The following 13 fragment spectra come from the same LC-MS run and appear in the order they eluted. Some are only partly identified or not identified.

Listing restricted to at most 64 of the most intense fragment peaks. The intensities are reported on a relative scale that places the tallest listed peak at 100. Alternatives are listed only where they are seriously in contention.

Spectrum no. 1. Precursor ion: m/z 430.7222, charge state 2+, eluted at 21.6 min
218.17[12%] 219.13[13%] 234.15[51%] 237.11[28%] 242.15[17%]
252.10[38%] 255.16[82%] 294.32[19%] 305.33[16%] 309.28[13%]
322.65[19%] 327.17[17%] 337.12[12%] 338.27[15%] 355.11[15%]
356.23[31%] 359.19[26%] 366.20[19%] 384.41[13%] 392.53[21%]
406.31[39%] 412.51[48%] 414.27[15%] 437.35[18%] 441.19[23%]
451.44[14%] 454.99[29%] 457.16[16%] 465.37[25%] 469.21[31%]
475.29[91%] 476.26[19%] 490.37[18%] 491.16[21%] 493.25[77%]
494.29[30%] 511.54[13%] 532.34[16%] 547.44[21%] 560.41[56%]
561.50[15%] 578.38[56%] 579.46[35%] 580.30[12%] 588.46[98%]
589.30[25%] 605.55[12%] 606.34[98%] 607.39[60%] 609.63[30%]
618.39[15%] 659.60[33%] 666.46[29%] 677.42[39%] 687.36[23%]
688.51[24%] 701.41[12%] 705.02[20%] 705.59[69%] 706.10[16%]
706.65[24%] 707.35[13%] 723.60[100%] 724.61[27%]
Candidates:
1. HGGPGSIVH [confident]
Calculated mass: 859.4300 Da | Error: -0.2 ppm | Cleavages seen: 7 of 8 | Residues whose order the peaks leave open: P4-G5
Peak labels: 234.15 (b3-H2O); 252.10 (b3); 255.16 (y2); 406.31 (b5); 493.25 (b6); 494.29 (b6 M+1); 606.34 (b7); 666.46 (y7); 687.36 (b8-H2O); 705.59 (b8); 723.60 (y8); 724.61 (y8 M+1)

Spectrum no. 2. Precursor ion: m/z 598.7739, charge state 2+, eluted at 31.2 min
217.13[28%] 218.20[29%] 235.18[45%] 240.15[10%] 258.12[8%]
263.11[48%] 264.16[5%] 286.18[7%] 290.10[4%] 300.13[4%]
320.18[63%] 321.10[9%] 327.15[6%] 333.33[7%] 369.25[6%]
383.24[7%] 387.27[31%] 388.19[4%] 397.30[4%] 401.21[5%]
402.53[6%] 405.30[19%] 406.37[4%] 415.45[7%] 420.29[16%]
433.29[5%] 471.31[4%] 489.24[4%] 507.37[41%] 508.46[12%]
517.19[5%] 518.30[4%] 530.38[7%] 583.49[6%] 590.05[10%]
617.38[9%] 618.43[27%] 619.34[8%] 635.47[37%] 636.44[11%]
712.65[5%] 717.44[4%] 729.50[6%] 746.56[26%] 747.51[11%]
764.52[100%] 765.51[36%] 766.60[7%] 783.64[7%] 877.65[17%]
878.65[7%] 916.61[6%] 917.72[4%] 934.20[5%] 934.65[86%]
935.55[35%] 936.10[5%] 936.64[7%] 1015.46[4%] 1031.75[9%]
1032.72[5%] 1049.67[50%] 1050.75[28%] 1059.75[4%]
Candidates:
1. FDGLEQSSDAK [confident]
Calculated mass: 1195.5357 Da | Error: -2.0 ppm | Cleavages seen: 9 of 10 | Residues whose order the peaks leave open: A10-K11
Peak labels: 218.20 (y2); 235.18 (a2); 263.11 (b2); 320.18 (b3); 333.33 (y3); 405.30 (a4); 415.45 (b4-H2O); 420.29 (y4); 433.29 (b4); 507.37 (y5); 508.46 (y5 M+1); 590.05 (precursor-H2O++); 617.38 (y6-H2O); 618.43 (y6-NH3); 619.34 (y6-NH3 M+1); 635.47 (y6); 636.44 (y6 M+1); 746.56 (y7-H2O); 747.51 (y7-H2O M+1); 764.52 (y7); 765.51 (y7 M+1); 877.65 (y8); 878.65 (y8 M+1); 916.61 (y9-H2O); 934.65 (y9); 935.55 (y9 M+1); 1031.75 (y10-H2O); 1049.67 (y10); 1050.75 (y10 M+1)

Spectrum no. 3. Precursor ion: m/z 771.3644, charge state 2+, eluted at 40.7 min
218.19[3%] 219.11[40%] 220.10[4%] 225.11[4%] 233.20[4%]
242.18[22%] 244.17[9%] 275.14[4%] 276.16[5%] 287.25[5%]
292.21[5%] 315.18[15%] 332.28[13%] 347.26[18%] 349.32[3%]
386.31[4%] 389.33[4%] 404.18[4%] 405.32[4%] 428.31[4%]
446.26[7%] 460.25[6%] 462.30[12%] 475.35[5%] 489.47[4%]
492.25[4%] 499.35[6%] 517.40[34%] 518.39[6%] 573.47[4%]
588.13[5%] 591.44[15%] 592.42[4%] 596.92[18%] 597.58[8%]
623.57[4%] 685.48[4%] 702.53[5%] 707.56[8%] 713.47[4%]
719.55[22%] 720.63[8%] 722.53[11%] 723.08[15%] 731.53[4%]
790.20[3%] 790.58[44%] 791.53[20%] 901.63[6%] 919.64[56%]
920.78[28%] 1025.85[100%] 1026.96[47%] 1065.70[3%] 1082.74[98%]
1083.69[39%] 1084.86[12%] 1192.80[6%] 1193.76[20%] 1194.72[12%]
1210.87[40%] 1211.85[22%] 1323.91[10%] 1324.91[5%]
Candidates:
1. AFIQYEAQEDATR [confident]
Calculated mass: 1540.7158 Da | Error: -1.0 ppm | Cleavages seen: 10 of 12 | Residues whose order the peaks leave open: A1-F2, T12-R13
Peak labels: 219.11 (b2); 276.16 (y2); 332.28 (b3); 347.26 (y3); 462.30 (y4); 573.47 (y5-H2O); 591.44 (y5); 592.42 (y5 M+1); 596.92 (y10-H2O++); 623.57 (b5); 702.53 (y6-NH3); 719.55 (y6); 720.63 (y6 M+1); 790.58 (y7); 791.53 (y7 M+1); 901.63 (y8-H2O); 919.64 (y8); 920.78 (y8 M+1); 1065.70 (y9-NH3); 1082.74 (y9); 1083.69 (y9 M+1); 1192.80 (y10-H2O); 1193.76 (y10-NH3); 1194.72 (y10-NH3 M+1); 1210.87 (y10); 1211.85 (y10 M+1); 1323.91 (y11); 1324.91 (y11 M+1)

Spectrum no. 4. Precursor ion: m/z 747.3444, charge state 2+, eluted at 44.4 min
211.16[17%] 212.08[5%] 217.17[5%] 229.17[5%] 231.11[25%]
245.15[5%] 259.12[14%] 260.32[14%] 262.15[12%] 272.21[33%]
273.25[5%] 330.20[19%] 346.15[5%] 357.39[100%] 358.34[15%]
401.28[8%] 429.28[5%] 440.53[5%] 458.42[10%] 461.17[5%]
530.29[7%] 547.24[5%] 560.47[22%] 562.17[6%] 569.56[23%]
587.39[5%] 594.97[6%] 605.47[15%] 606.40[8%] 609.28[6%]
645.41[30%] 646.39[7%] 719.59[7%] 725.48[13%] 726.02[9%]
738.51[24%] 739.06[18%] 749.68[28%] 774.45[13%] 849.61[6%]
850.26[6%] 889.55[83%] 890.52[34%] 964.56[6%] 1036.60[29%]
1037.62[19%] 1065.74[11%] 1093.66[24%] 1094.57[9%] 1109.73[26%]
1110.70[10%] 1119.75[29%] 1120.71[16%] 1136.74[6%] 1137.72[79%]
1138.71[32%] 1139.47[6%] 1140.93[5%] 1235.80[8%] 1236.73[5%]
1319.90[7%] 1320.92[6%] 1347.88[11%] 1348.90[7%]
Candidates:
1. M(ox)E(-h2o)VATDEDFTPIK [fairly confident]
Calculated mass: 1492.6756 Da | Error: -0.9 ppm | Cleavages seen: 10 of 12 | Residues whose order the peaks leave open: M1-E2, P11-I12
Peak labels: 231.11 (a2); 259.12 (b2); 330.20 (a3); 357.39 (y3); 401.28 (a4); 429.28 (b4); 440.53 (y4-H2O); 458.42 (y4); 530.29 (b5); 587.39 (y5-H2O); 605.47 (y5); 606.40 (y5 M+1); 645.41 (b6); 646.39 (b6 M+1); 738.51 (precursor-H2O++); 774.45 (b7); 849.61 (y7); 889.55 (b8); 890.52 (b8 M+1); 964.56 (y8); 1036.60 (b9); 1037.62 (b9 M+1); 1065.74 (y9); 1119.75 (y10-NH3 or b10-H2O); 1136.74 (y10); 1137.72 (b10); 1138.71 (b10 M+1); 1235.80 (y11); 1236.73 (y11 M+1); 1347.88 (b12); 1348.90 (b12 M+1)

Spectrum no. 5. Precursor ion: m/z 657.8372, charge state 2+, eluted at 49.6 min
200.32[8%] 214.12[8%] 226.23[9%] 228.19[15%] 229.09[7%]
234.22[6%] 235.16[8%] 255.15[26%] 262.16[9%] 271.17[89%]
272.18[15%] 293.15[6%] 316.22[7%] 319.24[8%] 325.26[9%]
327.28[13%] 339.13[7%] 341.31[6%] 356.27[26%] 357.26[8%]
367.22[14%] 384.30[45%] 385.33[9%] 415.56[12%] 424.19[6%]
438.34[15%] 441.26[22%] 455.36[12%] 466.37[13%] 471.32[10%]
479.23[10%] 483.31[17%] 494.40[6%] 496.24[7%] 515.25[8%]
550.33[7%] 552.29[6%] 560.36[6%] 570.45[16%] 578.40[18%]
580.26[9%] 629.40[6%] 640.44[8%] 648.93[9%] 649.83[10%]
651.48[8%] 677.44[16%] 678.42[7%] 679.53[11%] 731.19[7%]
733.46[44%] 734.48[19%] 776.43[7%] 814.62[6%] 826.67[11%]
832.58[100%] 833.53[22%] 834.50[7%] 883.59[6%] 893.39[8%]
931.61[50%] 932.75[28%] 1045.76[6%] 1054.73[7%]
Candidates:
1. GVNLVVYEGEVH [confident]
Calculated mass: 1313.6616 Da | Error: -1.3 ppm | Cleavages seen: 7 of 11 | Residues whose order the peaks leave open: V2-N3, L4-V5, G9-E10, V11-H12
Peak labels: 255.15 (y2); 271.17 (b3); 356.27 (a4); 367.22 (b4-NH3 or y6++); 384.30 (y3 or b4); 441.26 (y4); 455.36 (a5); 466.37 (b5-NH3 or y8++); 483.31 (b5); 552.29 (y5-H2O); 570.45 (y5); 629.40 (y11++); 648.93 (precursor-H2O++); 733.46 (y6); 734.48 (y6 M+1); 814.62 (y7-H2O); 832.58 (y7); 833.53 (y7 M+1); 931.61 (y8 or b9)

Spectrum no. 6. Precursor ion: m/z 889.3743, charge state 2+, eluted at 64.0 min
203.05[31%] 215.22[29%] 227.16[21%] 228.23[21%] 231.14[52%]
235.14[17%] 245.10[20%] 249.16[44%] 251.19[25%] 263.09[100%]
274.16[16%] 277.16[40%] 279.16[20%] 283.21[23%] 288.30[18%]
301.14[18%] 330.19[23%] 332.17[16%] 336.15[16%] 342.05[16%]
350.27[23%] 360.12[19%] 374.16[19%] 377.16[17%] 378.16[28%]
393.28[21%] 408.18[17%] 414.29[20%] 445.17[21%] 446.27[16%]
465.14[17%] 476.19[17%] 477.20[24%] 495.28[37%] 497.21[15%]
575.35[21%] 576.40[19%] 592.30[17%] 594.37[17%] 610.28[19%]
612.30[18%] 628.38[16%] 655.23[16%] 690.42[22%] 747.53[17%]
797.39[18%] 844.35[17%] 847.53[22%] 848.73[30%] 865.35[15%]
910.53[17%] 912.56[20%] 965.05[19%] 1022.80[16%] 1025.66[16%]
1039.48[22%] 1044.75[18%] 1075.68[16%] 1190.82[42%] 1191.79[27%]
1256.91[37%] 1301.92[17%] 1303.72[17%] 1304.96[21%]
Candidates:
1. YLIGQDGYEFDVDDE [confident]
Calculated mass: 1776.7366 Da | Error: -1.5 ppm | Cleavages seen: 10 of 14 | Residues whose order the peaks leave open: Y1-L2, I3-Q5, D14-E15
Peak labels: 245.10 (y2-H2O); 249.16 (a2); 263.09 (y2); 277.16 (b2); 360.12 (y3-H2O); 378.16 (y3); 477.20 (y4); 575.35 (b5); 592.30 (y5); 690.42 (b6); 747.53 (b7); 910.53 (b8); 1039.48 (b9)

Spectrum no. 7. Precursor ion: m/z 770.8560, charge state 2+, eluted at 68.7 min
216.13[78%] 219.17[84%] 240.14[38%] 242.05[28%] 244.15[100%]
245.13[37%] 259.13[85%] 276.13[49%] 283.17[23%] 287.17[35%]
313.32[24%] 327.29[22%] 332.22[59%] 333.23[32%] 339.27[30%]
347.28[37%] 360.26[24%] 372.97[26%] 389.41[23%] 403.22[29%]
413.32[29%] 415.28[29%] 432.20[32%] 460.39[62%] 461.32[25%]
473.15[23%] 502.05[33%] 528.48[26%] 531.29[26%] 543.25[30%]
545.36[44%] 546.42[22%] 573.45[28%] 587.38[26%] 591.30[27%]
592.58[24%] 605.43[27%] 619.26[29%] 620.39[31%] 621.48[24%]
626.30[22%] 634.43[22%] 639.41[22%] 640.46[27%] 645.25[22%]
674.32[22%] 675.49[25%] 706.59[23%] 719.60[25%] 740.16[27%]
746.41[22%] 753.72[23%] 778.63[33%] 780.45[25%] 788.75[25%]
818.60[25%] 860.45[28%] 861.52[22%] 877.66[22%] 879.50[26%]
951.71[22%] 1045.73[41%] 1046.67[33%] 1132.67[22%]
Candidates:
1. AFIAGIADDNGYGWA [confident]
Calculated mass: 1539.6994 Da | Error: -1.3 ppm | Cleavages seen: 7 of 14 | Residues whose order the peaks leave open: A1-F2, A7-G11, Y12-G13, W14-A15
Peak labels: 219.17 (b2); 276.13 (y2); 332.22 (b3); 403.22 (b4); 460.39 (b5); 461.32 (b5 M+1); 573.45 (b6); 626.30 (b7-H2O); 1045.73 (b11); 1046.67 (b11 M+1)

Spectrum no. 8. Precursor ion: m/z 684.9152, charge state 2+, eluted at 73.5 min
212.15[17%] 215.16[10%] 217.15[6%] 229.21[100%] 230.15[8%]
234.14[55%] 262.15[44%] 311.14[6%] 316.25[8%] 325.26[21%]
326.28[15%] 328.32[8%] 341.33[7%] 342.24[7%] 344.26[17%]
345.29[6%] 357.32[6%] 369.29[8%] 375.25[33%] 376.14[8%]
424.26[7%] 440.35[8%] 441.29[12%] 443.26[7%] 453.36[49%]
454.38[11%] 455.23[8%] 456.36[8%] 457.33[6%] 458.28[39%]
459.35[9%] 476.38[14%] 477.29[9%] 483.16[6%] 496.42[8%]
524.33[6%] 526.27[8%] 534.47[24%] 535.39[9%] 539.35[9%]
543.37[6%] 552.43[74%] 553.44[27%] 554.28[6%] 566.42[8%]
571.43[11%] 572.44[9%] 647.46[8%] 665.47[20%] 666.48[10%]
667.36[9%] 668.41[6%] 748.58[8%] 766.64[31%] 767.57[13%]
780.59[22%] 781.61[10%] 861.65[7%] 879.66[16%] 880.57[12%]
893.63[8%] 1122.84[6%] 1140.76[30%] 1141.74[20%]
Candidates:
1. NFLTLPNIKVPL [confident]
Calculated mass: 1367.8177 Da | Error: -1.3 ppm | Cleavages seen: 7 of 11 | Residues whose order the peaks leave open: N1-F2, P6-I8, P11-L12
Peak labels: 212.15 (y2-NH3); 229.21 (y2); 234.14 (a2); 262.15 (b2); 328.32 (y3); 357.32 (b3-H2O); 375.25 (b3); 376.14 (b3 M+1); 456.36 (y4); 458.28 (b4-H2O); 476.38 (b4); 552.43 (y5-NH3); 553.44 (y5-NH3 M+1); 571.43 (b5-H2O); 665.47 (y6-H2O); 780.59 (y7); 781.61 (y7 M+1); 893.63 (y8); 1122.84 (b10-H2O); 1140.76 (b10); 1141.74 (b10 M+1)

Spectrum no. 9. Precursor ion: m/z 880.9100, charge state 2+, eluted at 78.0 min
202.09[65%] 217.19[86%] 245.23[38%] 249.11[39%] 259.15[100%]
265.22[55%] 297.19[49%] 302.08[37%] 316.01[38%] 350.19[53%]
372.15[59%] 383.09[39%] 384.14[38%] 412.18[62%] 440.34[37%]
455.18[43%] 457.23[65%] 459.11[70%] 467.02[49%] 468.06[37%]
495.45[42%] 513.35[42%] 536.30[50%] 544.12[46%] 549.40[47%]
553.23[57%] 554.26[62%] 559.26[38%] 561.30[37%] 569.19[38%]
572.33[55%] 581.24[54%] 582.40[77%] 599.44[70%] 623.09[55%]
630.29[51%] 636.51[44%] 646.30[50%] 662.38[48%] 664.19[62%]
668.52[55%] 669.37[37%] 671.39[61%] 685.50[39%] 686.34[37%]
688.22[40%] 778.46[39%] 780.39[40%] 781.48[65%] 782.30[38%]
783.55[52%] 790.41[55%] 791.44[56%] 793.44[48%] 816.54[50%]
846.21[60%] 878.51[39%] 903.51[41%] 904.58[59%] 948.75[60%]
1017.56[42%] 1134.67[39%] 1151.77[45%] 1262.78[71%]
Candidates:
1. NSGLGGLSFDEGQFSVF [confident]
Calculated mass: 1759.8053 Da | Error: +0.1 ppm | Cleavages seen: 6 of 16 | Residues whose order the peaks leave open: N1-S2, G5-L7, S8-G12, Q13-S15, V16-F17
Peak labels: 202.09 (b2); 259.15 (b3); 265.22 (y2); 372.15 (b4); 599.44 (b7); 1134.67 (b12)

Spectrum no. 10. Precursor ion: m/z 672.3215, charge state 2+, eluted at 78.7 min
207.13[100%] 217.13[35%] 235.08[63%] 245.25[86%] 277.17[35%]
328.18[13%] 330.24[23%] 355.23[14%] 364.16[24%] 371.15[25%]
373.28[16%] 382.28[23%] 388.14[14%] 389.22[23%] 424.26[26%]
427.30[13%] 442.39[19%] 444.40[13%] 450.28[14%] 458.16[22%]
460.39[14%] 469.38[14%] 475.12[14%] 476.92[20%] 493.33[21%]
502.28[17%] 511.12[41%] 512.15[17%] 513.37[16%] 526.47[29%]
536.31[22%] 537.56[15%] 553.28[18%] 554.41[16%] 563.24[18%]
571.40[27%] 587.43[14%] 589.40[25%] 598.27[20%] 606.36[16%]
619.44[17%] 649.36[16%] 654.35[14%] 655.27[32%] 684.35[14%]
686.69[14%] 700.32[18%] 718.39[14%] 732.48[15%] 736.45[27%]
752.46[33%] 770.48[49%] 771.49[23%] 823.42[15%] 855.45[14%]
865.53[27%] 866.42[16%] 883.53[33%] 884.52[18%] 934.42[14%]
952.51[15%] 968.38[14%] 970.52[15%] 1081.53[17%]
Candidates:
1. SFFESGDLSELL [confident]
Calculated mass: 1342.6293 Da | Error: -0.6 ppm | Cleavages seen: 9 of 11 | Residues whose order the peaks leave open: S1-F2
Peak labels: 207.13 (a2); 217.13 (b2-H2O); 235.08 (b2); 245.25 (y2); 364.16 (b3-H2O); 382.28 (b3); 493.33 (b4-H2O); 511.12 (b4); 512.15 (b4 M+1); 598.27 (b5); 655.27 (b6); 752.46 (b7-H2O); 770.48 (b7); 771.49 (b7 M+1); 883.53 (b8); 884.52 (b8 M+1); 952.51 (b9-H2O); 970.52 (b9); 1081.53 (b10-H2O)

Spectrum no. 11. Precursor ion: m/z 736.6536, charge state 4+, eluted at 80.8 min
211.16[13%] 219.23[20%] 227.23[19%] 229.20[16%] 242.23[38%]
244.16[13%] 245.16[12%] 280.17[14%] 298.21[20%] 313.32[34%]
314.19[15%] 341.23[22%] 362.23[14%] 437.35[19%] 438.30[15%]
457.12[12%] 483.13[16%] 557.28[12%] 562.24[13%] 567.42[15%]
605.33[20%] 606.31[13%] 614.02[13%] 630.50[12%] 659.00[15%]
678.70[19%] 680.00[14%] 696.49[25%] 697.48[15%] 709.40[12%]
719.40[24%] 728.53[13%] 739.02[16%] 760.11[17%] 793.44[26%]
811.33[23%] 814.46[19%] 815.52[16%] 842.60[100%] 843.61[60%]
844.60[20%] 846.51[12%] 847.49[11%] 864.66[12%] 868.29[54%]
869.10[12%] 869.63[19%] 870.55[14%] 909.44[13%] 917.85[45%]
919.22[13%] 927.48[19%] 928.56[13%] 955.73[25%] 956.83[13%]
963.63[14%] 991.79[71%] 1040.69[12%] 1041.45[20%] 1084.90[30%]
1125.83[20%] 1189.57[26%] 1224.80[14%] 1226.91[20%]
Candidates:
1. AIGVPEPLSVFVDTYETGLIPDKEILK [confident]
Calculated mass: 2942.5892 Da | Error: -1.3 ppm | Cleavages seen: 14 of 26 | Residues whose order the peaks leave open: A1-G3, P5-E6, P7-S9, D13-T14, G18-L19, P21-D22, K23-K27
Peak labels: 242.23 (b3); 313.32 (a4); 341.23 (b4); 567.42 (b6); 614.02 (y11++); 630.50 (y5); 678.70 (y12++); 728.53 (y6-NH3); 760.11 (y13++); 842.60 (y7); 843.61 (y7 M+1); 864.66 (b9); 868.29 (y15++); 917.85 (y16++); 955.73 (y8); 956.83 (y8 M+1); 963.63 (b10); 1040.69 (y18++); 1125.83 (y10); 1189.57 (y21++); 1226.91 (y11)

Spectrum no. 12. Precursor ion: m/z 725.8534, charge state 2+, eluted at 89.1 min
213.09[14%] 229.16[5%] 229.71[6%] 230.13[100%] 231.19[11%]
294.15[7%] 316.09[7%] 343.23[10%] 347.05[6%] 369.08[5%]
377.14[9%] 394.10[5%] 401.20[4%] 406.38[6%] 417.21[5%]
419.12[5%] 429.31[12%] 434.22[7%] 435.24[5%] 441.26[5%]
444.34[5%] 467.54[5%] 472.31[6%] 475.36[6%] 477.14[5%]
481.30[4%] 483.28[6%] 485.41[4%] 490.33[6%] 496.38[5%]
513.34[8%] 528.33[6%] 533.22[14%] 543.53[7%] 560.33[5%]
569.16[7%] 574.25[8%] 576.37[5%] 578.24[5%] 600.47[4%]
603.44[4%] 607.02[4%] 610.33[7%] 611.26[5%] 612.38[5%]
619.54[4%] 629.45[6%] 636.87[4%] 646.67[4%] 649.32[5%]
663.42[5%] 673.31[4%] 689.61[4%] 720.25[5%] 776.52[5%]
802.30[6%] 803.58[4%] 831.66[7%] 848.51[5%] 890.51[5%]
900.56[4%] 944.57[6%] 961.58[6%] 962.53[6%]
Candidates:
1. NDFGVWEIFLPN [confident]
Calculated mass: 1449.6929 Da | Error: -0.4 ppm | Cleavages seen: 6 of 11 | Residues whose order the peaks leave open: N1-F3, W6-E7, L10-N12
Peak labels: 213.09 (b2-NH3 or y2-NH3); 230.13 (y2 or b2); 343.23 (y3); 377.14 (b3); 417.21 (b4-NH3); 434.22 (b4); 472.31 (y4-H2O); 490.33 (y4); 533.22 (b5); 603.44 (y5); 848.51 (b7); 900.56 (y7-H2O); 961.58 (b8)

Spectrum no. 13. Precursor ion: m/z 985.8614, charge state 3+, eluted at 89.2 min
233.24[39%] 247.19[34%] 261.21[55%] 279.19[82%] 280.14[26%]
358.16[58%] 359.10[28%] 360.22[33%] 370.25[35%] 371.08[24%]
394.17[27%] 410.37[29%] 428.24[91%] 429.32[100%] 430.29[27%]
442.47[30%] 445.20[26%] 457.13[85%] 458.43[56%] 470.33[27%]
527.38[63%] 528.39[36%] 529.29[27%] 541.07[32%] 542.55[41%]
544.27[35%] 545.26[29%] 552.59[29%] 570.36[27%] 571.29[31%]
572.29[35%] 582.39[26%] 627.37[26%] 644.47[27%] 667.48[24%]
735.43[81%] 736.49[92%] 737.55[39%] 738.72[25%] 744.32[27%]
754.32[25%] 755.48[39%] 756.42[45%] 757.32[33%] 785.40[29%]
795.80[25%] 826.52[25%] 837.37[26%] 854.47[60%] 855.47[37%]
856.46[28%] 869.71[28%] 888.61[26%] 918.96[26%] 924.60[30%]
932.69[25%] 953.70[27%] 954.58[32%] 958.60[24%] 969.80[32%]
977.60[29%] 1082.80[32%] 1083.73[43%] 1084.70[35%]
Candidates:
1. IVNTLNEAQVPSQDVVEVVVSPPYVFL [tentative]
Peak labels: 261.21 (y2-H2O); 279.19 (y2); 360.22 (y3-H2O); 410.37 (b4-H2O); 428.24 (b4); 627.37 (a6); 735.43 (y6); 755.48 (b14++); 837.37 (b8-H2O); 854.47 (b16++); 918.96 (b17++)

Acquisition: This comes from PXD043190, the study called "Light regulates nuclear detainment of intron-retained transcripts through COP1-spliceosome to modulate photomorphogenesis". Organism: Arabidopsis thaliana. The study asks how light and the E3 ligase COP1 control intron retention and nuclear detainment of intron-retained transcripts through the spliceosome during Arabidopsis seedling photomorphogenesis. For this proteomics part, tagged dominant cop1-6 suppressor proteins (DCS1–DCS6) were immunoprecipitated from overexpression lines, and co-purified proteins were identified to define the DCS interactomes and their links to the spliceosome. Experimental condition: genotype: DCS4 overexpression (Flag tag); treatment: immunoprecipitation bait DCS4 (Flag tag). Proteins were proteolysed with trypsin. Peptides were fragmented with HCD and the spectra were recorded on Orbitrap Fusion. MS2 resolution: low (0.5 m/z tolerance).